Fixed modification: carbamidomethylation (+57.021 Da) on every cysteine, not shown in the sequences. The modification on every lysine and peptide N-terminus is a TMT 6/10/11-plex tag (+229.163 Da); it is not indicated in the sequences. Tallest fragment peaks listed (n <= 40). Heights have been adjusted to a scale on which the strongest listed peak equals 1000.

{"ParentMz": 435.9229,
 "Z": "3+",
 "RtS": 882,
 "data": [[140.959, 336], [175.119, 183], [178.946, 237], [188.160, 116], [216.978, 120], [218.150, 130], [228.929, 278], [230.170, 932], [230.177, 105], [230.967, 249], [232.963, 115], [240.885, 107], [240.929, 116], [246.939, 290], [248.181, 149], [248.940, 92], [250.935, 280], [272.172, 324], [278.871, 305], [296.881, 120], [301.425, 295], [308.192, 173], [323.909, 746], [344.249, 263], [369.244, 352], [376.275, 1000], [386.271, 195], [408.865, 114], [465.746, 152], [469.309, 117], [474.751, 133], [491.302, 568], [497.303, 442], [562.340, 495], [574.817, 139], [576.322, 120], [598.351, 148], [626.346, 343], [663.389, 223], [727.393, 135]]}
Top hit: RQETADK - 99%
Elemental formula: C49[13C]8H98N14[15N]2O18; Bond coverage: 5 of 6; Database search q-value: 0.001; From protein: Spectrin beta chain (Sptbn2, Q68FG2); Position in protein: 1995-2001
Fragment annotation: y1 = 376.275 | y2 = 491.302 | y3 = 562.340 | y4 = 663.389 | b1 = 386.271 | b6++ = 465.746 | b2-NH3 = 497.303 | b3-NH3 = 626.346 | b4-NH3 = 727.393 | intact tag = 230.170

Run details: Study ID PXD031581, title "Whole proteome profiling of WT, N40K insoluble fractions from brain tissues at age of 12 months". The sample analysed here came from Mus musculus. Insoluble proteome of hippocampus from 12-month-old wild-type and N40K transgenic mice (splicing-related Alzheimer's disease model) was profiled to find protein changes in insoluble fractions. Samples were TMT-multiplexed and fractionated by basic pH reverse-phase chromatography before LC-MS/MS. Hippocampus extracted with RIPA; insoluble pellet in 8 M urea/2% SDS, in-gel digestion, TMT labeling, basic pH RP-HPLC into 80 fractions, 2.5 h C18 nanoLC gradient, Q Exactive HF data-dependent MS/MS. Experimental condition: run type: fraction series; material: hippocampus; time: 12 months of age; extract: RIPA-insoluble fraction (8 M urea, 2% SDS); tmt mix: wild type and N40K transgenic; fraction: 28. The proteins underwent trypsin digestion. Measured on Q Exactive HF (HCD).